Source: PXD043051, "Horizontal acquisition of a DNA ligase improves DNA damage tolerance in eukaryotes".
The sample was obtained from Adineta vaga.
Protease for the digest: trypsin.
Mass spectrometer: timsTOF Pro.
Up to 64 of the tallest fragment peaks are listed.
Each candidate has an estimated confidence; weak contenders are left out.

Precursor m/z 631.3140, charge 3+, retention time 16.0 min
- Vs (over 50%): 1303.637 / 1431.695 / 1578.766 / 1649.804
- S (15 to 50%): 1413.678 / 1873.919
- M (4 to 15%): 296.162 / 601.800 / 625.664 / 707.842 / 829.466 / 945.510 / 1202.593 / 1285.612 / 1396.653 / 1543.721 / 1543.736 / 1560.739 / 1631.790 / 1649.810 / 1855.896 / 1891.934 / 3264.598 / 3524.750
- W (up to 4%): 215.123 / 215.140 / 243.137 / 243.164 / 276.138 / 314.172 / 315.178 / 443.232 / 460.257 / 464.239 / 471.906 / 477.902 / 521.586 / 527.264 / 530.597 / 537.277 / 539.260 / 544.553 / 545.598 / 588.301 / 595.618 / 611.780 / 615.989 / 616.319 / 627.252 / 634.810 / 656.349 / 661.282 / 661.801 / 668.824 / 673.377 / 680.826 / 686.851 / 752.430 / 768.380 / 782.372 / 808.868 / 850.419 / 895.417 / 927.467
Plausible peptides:
  ELAFQTEEDRKNQQR: very strong, 99%
Mods: none; Molecular formula: C78H126N26O29; Calculated monoisotopic mass: 1890.9184 Da; Bonds covered: 8 of 14
Fragment matches:
ion	m/z
y5+	673.377
y8++ +EDR	537.277
y9+ +E	1202.593
y9++	601.800
y10+ +T	1303.637
y11+ +Q	1431.695
y12+ +F	1578.766
y13+ +A	1649.804
y14+++ +L	588.301
b2+ +EL	243.137
b3+ +A	314.172
y5-NH3+	656.349
y7-NH3++	464.239
y11-H2O+	1413.678
y11-NH3++	707.842
y13-H2O+	1631.790
b3-H2O+	296.162
b4-H2O+	443.232
a2+	215.140
p+	1891.934
FQ internal	276.138
LAFQ internal	460.257